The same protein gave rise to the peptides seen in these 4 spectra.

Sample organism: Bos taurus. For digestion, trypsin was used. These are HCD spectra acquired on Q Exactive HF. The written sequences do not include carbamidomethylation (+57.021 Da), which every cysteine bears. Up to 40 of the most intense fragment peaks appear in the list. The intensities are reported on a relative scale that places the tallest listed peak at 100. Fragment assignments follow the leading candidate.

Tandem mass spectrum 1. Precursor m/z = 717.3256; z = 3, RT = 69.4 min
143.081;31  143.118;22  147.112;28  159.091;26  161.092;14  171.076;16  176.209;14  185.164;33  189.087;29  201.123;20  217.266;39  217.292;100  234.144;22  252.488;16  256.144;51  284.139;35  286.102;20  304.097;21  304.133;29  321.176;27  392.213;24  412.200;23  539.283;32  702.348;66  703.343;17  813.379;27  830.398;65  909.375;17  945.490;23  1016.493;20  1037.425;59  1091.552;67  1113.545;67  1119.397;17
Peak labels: 147.11 is y1 +K; 234.14 is y2 +S; 321.18 is y3 +S; 161.09 is y3^2+; 392.21 is y4 +A; 539.28 is y5 +F; 702.35 is y6 +Y; 830.40 is y7 +Q; 1016.49 is y8 +W; 1113.55 is y9 +P; 189.09 is b2 +ST; 909.38 is b8; 1037.43 is b9 +Q; 813.38 is y7-NH3; 171.08 is b2-H2O; 286.10 is b3-H2O; 256.14 is internal-PW-CO; 284.14 is internal-PW; 412.20 is internal-QPW; 159.09 is imm. W
Proposed peptide: STDFGHTYQPWQYFASSK - secure, 99%

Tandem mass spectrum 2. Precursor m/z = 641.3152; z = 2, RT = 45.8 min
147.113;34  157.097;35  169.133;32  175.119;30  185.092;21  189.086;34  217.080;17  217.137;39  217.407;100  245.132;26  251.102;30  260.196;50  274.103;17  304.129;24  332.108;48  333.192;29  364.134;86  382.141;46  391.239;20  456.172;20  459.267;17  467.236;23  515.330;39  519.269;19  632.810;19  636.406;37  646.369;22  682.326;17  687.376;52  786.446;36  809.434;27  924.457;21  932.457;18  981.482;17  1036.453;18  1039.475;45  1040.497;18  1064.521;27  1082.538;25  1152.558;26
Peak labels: 175.12 is y1 +R; 515.33 is y5; 646.37 is y6 +M; 809.43 is y7 +Y; 924.46 is y8 +D; 981.48 is y9 +G; 1082.54 is y10 +T; 1064.52 is y10-H2O; 456.17 is b5-NH3
Proposed peptide: QATGDYMGVALR - secure, 99%

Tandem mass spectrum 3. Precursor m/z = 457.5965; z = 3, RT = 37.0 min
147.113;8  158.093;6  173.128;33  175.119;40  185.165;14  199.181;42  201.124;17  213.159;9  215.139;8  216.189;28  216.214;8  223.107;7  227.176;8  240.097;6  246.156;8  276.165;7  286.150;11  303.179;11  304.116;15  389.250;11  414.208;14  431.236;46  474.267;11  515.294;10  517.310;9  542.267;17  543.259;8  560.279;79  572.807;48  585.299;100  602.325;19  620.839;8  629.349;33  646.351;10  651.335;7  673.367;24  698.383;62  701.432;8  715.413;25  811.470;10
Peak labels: 175.12 is y1 +R; 276.17 is y2 +T; 389.25 is y3 +L; 517.31 is y4 +Q; 646.35 is y5 +E; 515.29 is y8^2+ +RVQ; 572.81 is y9^2+ +D; 629.35 is y10^2+ +L; 227.18 is b2 +LL; 158.09 is y1-NH3; 620.84 is y10-NH3^2+; 199.18 is a2
Proposed peptide: LLDRVQEQLTR - secure, 99%

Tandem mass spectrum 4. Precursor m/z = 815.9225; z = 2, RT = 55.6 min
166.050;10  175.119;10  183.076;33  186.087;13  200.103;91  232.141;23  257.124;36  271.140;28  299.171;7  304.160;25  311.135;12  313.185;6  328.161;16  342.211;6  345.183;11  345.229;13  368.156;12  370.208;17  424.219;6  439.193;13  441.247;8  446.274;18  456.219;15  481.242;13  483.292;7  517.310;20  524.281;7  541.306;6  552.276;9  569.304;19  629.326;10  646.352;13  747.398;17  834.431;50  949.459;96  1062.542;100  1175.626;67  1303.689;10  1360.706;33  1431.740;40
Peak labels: 175.12 is y1 +R; 232.14 is y2 +G; 446.27 is y4 +TL; 517.31 is y5 +A; 646.35 is y6 +E; 747.40 is y7 +T; 834.43 is y8 +S; 949.46 is y9 +D; 1062.54 is y10 +L; 1175.63 is y11 +L; 1303.69 is y12 +Q; 1360.71 is y13 +G; 1431.74 is y14 +A; 200.10 is b2 +AQ; 271.14 is b3 +A; 328.16 is b4 +G; 456.22 is b5 +Q; 569.30 is b6 +L; 629.33 is y6-NH3; 183.08 is b2-NH3; 311.14 is b4-NH3; 439.19 is b5-NH3; 552.28 is b6-NH3; 541.31 is a6; 186.09 is internal-GQ; 257.12 is internal-QAG; 299.17 is internal-GQL; 370.21 is internal-AGQL
Proposed peptide: AQAGQLLDSTEATLGR - secure, 99%

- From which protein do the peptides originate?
  Laminin subunit alpha-5 (LAMA5, A0A3Q1MA79).